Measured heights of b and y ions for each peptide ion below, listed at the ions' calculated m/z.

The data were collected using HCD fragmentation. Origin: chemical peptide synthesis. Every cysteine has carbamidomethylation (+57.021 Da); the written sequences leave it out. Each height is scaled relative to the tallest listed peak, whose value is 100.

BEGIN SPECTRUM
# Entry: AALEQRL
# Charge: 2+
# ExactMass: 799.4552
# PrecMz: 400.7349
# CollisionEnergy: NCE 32
m/z,relative abundance,annotation
132.102,2,y1
143.081,19,b2
256.166,2,b3
288.203,4,y2
329.698,3,y5²⁺
416.262,54,y3
545.304,100,y4
658.388,62,y5
729.425,16,y6
END SPECTRUM

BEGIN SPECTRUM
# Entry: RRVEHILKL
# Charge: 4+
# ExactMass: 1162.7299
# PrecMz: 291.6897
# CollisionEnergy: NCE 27
m/z,relative abundance,annotation
132.102,4,y1
157.108,2,b2²⁺
206.643,1,b3²⁺
226.798,13,b5³⁺
243.686,3,y4²⁺
260.197,24,y2
271.164,51,b4²⁺
302.187,1,b7³⁺
339.693,100,b5²⁺
344.886,1,b8³⁺
373.281,17,y3
396.235,52,b6²⁺
412.278,1,b3
452.777,25,b7²⁺
486.365,2,y4
541.320,10,b4
678.379,6,b5
END SPECTRUM

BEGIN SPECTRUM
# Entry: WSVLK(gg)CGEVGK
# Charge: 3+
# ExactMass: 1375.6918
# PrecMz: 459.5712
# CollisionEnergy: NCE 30
m/z,relative abundance,annotation
147.113,19,y1
204.134,61,y2
274.119,17,b2
303.203,42,y3
325.152,8,y6²⁺
364.708,4,b5²⁺
373.187,7,b3
432.245,9,y4
446.221,29,y7²⁺
486.271,11,b4
489.267,71,y5
502.763,41,y8²⁺
552.298,8,y9²⁺
595.814,8,y10²⁺
649.297,100,y6
728.409,2,b5
888.440,1,b6
891.435,24,y7
1004.519,15,y8
END SPECTRUM

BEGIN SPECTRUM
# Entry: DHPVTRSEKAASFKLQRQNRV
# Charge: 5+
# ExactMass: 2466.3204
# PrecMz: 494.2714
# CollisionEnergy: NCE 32
m/z,relative abundance,annotation
118.086,11,y1
253.093,100,b2
396.904,3,y9³⁺
398.207,1,b11³⁺
400.728,6,y6²⁺
425.914,7,y10³⁺
449.593,4,y11³⁺
457.270,20,y7²⁺
473.272,13,y12³⁺
515.971,3,y13³⁺
521.317,23,y8²⁺
561.289,3,b10²⁺
594.852,16,y9²⁺
599.320,21,b16³⁺
638.368,27,y10²⁺
673.712,27,y17³⁺
673.886,20,y11²⁺
706.735,29,y18³⁺
709.405,19,y12²⁺
976.527,1,b17²⁺
END SPECTRUM

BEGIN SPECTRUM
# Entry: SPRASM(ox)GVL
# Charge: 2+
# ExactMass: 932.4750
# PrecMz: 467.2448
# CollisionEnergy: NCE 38
m/z,relative abundance,annotation
132.102,29,y1
185.092,1,b2
231.170,3,y2
250.135,3,b5²⁺
323.652,4,b6²⁺
341.193,10,b3
352.163,5,b7²⁺
412.230,8,b4
499.262,21,b5
646.298,31,b6
703.319,100,b7
802.388,10,b8
END SPECTRUM